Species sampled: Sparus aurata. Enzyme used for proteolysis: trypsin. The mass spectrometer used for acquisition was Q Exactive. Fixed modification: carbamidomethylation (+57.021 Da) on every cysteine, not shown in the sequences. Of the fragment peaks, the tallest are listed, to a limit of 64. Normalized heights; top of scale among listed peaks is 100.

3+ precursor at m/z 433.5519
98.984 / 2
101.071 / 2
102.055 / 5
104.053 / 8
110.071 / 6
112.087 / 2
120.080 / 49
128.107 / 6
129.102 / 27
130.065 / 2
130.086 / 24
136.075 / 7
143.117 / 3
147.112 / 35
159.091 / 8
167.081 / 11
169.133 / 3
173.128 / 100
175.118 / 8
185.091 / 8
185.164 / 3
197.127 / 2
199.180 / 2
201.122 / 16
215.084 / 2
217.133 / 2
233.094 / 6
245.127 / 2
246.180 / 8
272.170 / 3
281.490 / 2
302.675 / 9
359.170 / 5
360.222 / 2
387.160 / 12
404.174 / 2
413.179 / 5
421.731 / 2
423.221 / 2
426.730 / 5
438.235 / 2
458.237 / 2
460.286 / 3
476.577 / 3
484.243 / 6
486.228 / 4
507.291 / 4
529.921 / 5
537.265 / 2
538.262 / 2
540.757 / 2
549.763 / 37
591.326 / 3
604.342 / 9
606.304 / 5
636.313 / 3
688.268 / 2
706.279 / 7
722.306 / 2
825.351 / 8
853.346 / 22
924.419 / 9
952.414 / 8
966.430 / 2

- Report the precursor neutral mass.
  With 1.00728 as the proton mass, (m/z − 1.00728) × 3 = 1297.634 Da.

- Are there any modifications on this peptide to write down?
  None to report.

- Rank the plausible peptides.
  SLMDRESSFVK (confidence 99%)

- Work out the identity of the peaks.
  imm. E (102.055) | imm. M (104.053) | imm. R-NH3 (112.087) | imm. F (120.080) | y1-H2O (129.102) | y1-NH3 (130.086) | y1 (147.112) | a2 (173.128) | y3^2 (197.127) | b2 (201.122) | y2 (246.180) | y7^2 (426.730) | y8^2 (484.243) | y9-H2O^2 (540.757) | y9^2 (549.763) | y10^2 (606.304)

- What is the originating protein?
  Cadherin-1 (CDH1, A0A0E3DBY0), residues 570 to 580.

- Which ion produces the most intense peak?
  The peak at m/z 173.128 belongs to a2, i.e. the first 2 residues (SL), charge 1+, minus CO.

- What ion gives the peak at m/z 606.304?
  m/z 606.304 is identified as y10^2, representing the last 10 residues (LMDRESSFVK), charge 2+.

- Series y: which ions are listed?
  y1, y2, y3, y7, y8, y9 and y10.